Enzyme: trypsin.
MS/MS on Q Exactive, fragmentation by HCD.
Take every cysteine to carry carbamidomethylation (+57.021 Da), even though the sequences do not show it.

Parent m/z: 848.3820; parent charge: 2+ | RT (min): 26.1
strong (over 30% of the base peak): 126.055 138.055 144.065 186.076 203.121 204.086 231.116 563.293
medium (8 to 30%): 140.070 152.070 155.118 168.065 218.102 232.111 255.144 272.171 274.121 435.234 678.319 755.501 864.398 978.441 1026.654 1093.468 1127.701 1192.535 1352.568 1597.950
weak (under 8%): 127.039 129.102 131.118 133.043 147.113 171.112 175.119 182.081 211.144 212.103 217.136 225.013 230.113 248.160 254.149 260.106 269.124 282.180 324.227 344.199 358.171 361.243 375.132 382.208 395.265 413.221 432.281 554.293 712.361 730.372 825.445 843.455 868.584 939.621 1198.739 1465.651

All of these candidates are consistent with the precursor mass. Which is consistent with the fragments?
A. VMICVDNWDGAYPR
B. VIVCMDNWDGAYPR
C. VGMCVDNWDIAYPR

Option A. Match counts for b and y ions: 13 for A, 8 for B and 3 for C.

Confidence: secure, 99%
Annotation: 203.121: a2, 563.293: y5, 231.116: b2, 1093.468: y9, 272.171: y2, 1352.568: y11, 1192.535: y10, 978.441: y8, 678.319: y6, 435.234: y3, 864.398: y7, 255.144: y2-NH3, 175.119: y1, 1465.651: y12, 133.043: immonium C(cam), 375.132: internal-CVD, 344.199: b3